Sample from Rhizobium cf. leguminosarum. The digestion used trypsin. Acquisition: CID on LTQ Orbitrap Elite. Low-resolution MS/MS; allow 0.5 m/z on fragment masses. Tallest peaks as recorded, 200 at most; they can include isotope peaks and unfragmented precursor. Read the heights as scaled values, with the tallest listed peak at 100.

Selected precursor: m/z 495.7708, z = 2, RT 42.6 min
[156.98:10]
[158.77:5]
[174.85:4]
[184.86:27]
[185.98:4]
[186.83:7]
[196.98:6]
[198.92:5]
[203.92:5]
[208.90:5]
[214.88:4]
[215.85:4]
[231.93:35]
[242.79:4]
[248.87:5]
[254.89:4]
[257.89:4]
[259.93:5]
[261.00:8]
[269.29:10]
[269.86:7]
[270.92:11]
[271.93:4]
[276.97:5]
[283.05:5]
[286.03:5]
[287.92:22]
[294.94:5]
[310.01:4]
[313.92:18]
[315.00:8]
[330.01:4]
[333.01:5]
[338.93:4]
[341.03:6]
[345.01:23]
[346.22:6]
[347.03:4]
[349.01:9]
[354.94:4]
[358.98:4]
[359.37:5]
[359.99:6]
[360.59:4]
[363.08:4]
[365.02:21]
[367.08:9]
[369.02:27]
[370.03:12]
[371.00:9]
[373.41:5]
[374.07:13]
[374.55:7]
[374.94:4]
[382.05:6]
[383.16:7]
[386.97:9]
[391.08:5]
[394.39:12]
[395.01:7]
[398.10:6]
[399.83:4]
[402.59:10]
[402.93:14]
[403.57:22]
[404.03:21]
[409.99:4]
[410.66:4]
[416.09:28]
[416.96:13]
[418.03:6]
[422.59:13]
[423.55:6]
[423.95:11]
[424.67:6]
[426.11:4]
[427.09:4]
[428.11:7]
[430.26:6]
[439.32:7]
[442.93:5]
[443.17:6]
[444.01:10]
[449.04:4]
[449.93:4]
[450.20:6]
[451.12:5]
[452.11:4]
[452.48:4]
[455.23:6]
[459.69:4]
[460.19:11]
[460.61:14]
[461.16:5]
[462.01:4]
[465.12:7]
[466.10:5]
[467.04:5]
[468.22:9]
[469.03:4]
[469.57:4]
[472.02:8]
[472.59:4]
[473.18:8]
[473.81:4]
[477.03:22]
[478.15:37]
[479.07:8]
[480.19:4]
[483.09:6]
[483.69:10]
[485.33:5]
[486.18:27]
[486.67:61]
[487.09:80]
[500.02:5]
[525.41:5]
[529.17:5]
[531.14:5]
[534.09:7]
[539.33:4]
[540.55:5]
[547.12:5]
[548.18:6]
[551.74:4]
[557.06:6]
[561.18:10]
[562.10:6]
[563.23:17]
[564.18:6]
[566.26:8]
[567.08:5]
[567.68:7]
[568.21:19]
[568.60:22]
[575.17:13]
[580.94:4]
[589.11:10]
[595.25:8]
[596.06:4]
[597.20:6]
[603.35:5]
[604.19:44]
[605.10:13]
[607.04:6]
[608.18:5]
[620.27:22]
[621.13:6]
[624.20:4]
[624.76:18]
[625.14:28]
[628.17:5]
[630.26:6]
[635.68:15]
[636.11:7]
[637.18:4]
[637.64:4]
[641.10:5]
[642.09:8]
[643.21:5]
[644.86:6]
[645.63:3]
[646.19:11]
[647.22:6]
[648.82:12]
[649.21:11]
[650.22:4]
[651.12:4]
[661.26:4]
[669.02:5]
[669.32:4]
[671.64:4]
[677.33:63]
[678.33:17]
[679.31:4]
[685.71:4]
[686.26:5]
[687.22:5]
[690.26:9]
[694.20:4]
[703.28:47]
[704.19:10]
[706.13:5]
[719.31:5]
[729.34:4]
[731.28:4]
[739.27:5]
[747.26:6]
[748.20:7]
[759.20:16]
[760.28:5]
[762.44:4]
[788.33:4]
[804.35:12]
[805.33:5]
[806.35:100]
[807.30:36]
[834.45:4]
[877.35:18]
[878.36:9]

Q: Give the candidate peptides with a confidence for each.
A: IAEGGFAIGR (0.98)

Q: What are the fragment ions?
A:
806.35  y8
487.09  precursor-H2O^2+
677.33  y7
807.30  y8 13C
231.93  y2
416.09  y4
184.86  b2
345.01  y3
403.57  y8^2+
620.27  y6
877.35  y9
313.92  b3
563.23  y5
678.33  y7 13C
759.20  b8
575.17  b6
646.19  b7
156.98  a2 or y1-H2O
878.36  y9 13C
428.11  b5
564.18  y5 13C
621.13  y6 13C
647.22  b7 13C
760.28  b8 13C

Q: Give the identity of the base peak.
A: The peak at m/z 806.35 is y8: the last 8 residues (EGGFAIGR), charge 1+.

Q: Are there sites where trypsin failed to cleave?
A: No.

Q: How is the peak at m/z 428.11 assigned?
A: m/z 428.11 is identified as b5, representing the first 5 residues (IAEGG), charge 1+.